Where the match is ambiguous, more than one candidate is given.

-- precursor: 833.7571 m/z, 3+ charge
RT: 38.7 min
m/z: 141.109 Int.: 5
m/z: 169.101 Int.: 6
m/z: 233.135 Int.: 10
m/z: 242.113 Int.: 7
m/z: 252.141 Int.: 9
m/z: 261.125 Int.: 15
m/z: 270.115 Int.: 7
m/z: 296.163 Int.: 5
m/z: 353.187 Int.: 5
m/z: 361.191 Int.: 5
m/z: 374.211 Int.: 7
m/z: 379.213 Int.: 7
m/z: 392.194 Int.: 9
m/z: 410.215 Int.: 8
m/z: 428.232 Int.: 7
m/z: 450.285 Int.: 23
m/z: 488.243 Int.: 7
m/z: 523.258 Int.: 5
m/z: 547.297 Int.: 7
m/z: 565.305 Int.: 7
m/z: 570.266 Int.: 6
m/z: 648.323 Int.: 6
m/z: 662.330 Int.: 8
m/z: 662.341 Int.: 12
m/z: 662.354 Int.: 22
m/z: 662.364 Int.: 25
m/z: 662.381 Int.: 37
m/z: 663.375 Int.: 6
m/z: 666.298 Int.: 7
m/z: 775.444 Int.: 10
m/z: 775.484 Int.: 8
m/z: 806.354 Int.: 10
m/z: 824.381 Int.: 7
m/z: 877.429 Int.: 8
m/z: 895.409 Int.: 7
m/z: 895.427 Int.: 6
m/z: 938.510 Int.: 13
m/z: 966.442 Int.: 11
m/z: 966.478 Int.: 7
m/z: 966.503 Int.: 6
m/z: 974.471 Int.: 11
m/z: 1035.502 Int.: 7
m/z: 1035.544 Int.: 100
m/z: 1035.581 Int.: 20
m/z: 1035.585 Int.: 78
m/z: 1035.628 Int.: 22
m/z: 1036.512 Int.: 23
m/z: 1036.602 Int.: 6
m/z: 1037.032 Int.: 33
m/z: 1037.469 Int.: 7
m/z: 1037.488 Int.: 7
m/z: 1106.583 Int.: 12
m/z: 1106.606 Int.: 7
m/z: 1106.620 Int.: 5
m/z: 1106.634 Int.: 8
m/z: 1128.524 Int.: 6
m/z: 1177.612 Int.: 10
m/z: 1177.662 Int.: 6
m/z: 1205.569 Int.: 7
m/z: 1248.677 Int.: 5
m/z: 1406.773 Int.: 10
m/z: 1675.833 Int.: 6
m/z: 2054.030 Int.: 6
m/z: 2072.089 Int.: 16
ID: ASTPAPPTTPGDASAAAPYIPDFKR - firm, 99%
Modified residues: none; Monoisotopic mass: 2498.2442 Da; Bond coverage: 12 of 24; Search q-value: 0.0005; Measured neutral mass: 2498.249 Da; Order not fixed by the main ion series: A1-A5, P6-T9, P10-D12, A13-S14, F23-R25
Identified fragments:
242.11	b3-H2O
296.16	int(PPT)
374.21	int(PYI)
379.21	y6-H2O++
410.22	b5-H2O
450.29	y3
488.24	int(PDFK)
547.30	y4-H2O
565.31	y4
662.36	y5
663.38	y5 M+1
775.44	y6
938.51	y7
1035.54	y8
1036.51	y20++
1106.61	y9
1177.61	y10
1205.57	y24-H2O++
1248.68	y11
1406.77	y13
1675.83	y16
2054.03	y20-H2O
2072.09	y20

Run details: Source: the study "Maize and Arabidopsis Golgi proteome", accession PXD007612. Species in the dataset: Arabidopsis thaliana and Zea mays. Digestion of the proteins employed trypsin. Spectra from TripleTOF 5600.